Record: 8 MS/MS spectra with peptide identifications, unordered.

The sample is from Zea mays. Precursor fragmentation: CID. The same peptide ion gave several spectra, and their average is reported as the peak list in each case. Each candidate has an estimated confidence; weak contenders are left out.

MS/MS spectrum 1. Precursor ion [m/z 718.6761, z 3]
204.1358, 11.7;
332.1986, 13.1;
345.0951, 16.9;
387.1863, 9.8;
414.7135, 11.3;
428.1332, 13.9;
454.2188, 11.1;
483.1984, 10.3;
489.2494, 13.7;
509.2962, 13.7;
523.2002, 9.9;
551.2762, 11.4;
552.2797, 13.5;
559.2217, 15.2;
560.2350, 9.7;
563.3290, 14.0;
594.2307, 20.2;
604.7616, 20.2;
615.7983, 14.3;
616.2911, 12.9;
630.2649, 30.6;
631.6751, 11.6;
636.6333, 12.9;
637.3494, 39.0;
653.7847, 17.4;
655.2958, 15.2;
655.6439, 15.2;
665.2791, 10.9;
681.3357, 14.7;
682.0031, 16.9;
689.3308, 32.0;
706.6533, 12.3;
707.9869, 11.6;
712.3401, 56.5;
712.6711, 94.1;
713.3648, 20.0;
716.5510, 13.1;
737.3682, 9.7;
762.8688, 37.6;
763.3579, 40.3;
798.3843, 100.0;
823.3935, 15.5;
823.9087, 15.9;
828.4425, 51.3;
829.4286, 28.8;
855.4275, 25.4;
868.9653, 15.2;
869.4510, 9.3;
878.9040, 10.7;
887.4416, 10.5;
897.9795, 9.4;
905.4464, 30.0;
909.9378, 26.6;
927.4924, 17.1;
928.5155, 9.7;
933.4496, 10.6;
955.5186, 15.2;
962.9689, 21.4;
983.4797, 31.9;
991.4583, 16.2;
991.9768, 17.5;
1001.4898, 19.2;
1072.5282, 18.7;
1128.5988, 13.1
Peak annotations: y2 (204.1358), y4 (454.2188), y5 (551.2762), y9 (1001.4898), y10 (1072.5282), y12 2+ (615.7983), y13 2+ (689.3308), y14 2+ (762.8688), y15 2+ (798.3843), y17 2+ (905.4464), y18 2+ (962.9689), y19 2+ (991.4583), b4 (345.0951), b6 (559.2217), b7 (630.2649), y9-H2O (983.4797), b5-H2O (428.1332), p-H2O 3+ (712.6711), internal-GDTL (387.1863), b6 isotope (560.2350), y12 2+ isotope (616.2911), y14 2+ isotope (763.3579), y19 2+ isotope (991.9768)
Putative peptide: GDGDTLAFFSAAAEHLPSYGK
Conf.: very high, 99%
Calculated monoisotopic mass: 2153.0065 Da
Explained intensity: 47%

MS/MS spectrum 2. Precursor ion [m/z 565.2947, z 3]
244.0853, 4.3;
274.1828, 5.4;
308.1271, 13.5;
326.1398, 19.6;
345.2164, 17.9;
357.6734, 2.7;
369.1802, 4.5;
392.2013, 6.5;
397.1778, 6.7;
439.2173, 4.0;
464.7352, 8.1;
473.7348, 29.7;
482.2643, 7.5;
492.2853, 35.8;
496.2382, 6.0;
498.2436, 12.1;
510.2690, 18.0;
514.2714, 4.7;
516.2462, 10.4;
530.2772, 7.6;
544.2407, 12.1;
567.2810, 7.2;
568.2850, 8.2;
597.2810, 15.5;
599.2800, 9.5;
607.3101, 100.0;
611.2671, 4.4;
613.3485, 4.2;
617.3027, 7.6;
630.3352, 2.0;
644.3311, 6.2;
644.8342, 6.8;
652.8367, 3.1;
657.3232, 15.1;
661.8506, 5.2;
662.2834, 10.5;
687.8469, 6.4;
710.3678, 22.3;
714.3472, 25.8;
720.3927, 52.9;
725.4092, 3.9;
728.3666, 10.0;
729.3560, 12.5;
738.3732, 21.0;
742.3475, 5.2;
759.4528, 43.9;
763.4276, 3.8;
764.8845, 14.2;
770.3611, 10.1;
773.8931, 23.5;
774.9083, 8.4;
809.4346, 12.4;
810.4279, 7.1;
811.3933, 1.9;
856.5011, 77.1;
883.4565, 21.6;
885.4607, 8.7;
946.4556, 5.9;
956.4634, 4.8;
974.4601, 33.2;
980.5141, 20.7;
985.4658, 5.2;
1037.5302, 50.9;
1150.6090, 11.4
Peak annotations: y2 (274.1828), y3 (345.2164), y4 (492.2853), y5 (607.3101), y6 (720.3927), y7 (883.4565), y8 (980.5141), y9 (1037.5302), y10 (1150.6090), y11 2+ (644.3311), y12 2+ (687.8469), y13 2+ (738.3732), y14 2+ (773.8931), b5 (544.2407), b6 (657.3232), b7 (714.3472), b7 2+ (357.6734), b8 (811.3933), b9 (974.4601), y9-H2O 2+ (510.2690), y13-H2O 2+ (729.3560), y14-H2O 2+ (764.8845), b9-H2O (956.4634), a5 (516.2462), a9 (946.4556), internal-TSH-H2O (308.1271), internal-TSH (326.1398), internal-ATSH (397.1778), internal-TSHI (439.2173), y11 2+ isotope (644.8342)
Putative peptide: FATSHIGPYIDFAVR
Conf.: very high, 99%
Calculated monoisotopic mass: 1692.8624 Da
Explained intensity: 60%

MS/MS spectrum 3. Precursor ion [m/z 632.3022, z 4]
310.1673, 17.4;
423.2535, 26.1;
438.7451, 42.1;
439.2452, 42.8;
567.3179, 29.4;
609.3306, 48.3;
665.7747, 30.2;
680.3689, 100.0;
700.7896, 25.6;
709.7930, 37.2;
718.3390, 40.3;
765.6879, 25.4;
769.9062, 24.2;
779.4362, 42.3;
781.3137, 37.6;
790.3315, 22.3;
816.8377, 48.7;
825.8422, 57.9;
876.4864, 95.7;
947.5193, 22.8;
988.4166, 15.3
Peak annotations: y2 (310.1673), y3 (423.2535), y4 (609.3306), y5 (680.3689), y6 (779.4362), y7 (876.4864), y7 2+ (438.7451), y8 (947.5193), y19 3+ (765.6879), b14 2+ (790.3315), b15 2+ (825.8422), b14-H2O 2+ (781.3137), b15-H2O 2+ (816.8377), internal-PDII (439.2452), internal-PVAWL (567.3179)
Putative peptide: GSSPDIIHC[Carbamidomethyl]HDWSSAPVAWLYK
Conf.: high, 90%
Calculated monoisotopic mass: 2525.1798 Da
Explained intensity: 79%

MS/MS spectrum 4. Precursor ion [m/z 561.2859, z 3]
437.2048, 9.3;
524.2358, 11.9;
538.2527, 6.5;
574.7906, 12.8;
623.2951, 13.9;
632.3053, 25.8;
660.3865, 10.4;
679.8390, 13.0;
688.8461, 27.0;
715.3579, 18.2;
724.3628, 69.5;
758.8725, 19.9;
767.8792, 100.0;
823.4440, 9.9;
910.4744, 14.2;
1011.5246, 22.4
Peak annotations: y6 (660.3865), y7 (823.4440), y8 (910.4744), y9 (1011.5246), y10 2+ (574.7906), y11 2+ (632.3053), y12 2+ (688.8461), y13 2+ (724.3628), y14 2+ (767.8792), y11-H2O 2+ (623.2951), y12-H2O 2+ (679.8390), y13-H2O 2+ (715.3579), y14-H2O 2+ (758.8725), internal-ALN[Deamidated]H (437.2048)
Putative peptide: FSALN[Deamidated]HTSYSELALK
Conf.: very high, 99%
Calculated monoisotopic mass: 1680.8359 Da
Explained intensity: 95%

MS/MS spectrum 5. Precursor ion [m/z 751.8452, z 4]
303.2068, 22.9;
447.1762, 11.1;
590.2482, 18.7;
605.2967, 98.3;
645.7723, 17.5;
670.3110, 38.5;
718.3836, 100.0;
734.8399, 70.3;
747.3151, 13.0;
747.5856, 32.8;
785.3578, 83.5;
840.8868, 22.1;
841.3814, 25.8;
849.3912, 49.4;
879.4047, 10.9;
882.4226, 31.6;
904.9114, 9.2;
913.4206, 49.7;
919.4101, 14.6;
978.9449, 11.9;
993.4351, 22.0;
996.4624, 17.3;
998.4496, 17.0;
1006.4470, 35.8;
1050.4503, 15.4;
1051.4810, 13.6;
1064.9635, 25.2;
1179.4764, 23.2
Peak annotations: y2 (303.2068), y7 (882.4226), y11 2+ (670.3110), y12 2+ (734.8399), y13 2+ (785.3578), y14 2+ (849.3912), y15 2+ (913.4206), y17 2+ (1006.4470), b5 (605.2967), b6 (718.3836), b8 (993.4351), b9 (1050.4503), b10 (1179.4764), b10 2+ (590.2482), y14-NH3 2+ (840.8868), y15-NH3 2+ (904.9114), b11-NH3 2+ (645.7723), p-H2O 4+ (747.3151), p-NH3 4+ (747.5856), y14-NH3 2+ isotope (841.3814)
Putative peptide: EHPLQIC[Carbamidomethyl]DGEQQTEESQLTAEYDKR
Conf.: high, 90%
Calculated monoisotopic mass: 3003.3516 Da
Explained intensity: 87%

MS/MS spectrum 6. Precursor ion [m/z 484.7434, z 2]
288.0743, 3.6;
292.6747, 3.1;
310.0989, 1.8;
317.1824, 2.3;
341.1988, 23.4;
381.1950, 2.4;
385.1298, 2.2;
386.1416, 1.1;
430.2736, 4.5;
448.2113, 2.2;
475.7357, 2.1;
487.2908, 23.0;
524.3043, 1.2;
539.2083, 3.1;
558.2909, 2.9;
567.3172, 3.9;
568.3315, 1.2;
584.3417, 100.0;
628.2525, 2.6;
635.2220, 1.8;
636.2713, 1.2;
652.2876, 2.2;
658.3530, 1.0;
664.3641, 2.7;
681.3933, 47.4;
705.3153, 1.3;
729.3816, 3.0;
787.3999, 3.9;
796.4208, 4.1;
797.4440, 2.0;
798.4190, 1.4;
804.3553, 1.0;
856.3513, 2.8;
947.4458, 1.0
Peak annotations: y3 (317.1824), y4 (430.2736), y5 (487.2908), y6 (584.3417), y6 2+ (292.6747), y7 (681.3933), y7 2+ (341.1988), y8 (796.4208), b3 (288.0743), b4 (385.1298), b6 (539.2083), b7 (652.2876), y6-NH3 (567.3172), y7-NH3 (664.3641), b8-H2O (705.3153), p-H2O 2+ (475.7357)
Putative peptide: GDDPPGIAAR
Conf.: very high, 99%
Calculated monoisotopic mass: 967.4723 Da
Explained intensity: 87%

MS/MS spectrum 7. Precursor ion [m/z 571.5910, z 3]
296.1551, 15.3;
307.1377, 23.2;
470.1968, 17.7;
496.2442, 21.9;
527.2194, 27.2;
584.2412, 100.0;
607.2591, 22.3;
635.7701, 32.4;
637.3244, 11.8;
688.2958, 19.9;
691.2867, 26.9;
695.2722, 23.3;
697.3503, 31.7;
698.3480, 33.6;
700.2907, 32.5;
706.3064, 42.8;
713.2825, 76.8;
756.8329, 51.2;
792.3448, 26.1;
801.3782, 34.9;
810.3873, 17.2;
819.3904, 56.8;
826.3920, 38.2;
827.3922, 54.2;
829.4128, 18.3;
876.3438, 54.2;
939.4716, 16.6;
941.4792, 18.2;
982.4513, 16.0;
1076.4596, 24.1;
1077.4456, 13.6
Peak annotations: y2 (307.1377), y3 (470.1968), y4 (527.2194), y5 (584.2412), y6 (713.2825), y7 (876.3438), y9 (1076.4596), y10 2+ (607.2591), y11 2+ (635.7701), y12 2+ (700.2907), y13 2+ (756.8329), y14 2+ (792.3448), y6-H2O (695.2722), y12-H2O 2+ (691.2867), b3-H2O (296.1551), b7-H2O (706.3064), b8-H2O (819.3904), b9-H2O (982.4513), y9 isotope (1077.4456)
Putative peptide: EALEGHSIYEGGYC[Carbamidomethyl]K
Conf.: very high, 99%
Calculated monoisotopic mass: 1711.7512 Da
Explained intensity: 68%

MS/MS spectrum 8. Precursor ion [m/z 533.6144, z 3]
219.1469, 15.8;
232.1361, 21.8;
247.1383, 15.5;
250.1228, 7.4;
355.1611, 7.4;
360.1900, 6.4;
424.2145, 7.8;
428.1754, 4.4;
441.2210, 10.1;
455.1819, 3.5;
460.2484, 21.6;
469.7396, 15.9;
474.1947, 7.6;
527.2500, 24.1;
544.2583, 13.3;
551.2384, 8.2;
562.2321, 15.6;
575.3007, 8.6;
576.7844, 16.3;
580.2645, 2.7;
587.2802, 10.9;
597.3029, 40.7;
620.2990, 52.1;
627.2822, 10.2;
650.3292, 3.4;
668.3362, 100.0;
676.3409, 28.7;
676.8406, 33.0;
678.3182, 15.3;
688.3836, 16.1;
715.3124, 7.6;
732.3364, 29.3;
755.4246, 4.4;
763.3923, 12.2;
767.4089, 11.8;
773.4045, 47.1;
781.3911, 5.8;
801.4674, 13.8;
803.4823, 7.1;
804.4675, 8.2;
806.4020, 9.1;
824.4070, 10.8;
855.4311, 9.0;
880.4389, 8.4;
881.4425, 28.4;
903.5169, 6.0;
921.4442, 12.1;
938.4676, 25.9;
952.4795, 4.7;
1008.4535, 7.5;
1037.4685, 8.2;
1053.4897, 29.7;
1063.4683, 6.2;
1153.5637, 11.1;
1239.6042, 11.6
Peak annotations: y2 (232.1361), y4 (460.2484), y5 (597.3029), y6 (668.3362), y7 (767.4089), y8 (881.4425), y8 2+ (441.2210), y9 (938.4676), y9 2+ (469.7396), y10 (1053.4897), y10 2+ (527.2500), y11 2+ (576.7844), y12 (1239.6042), y12 2+ (620.2990), y13 2+ (676.8406), b2 (247.1383), y5-NH3 (580.2645), y6-H2O (650.3292), y9-NH3 (921.4442), a2 (219.1469)
Putative peptide: FVISVDGNVAHLDGR
Conf.: very high, 99%
Calculated monoisotopic mass: 1597.8213 Da
Explained intensity: 56%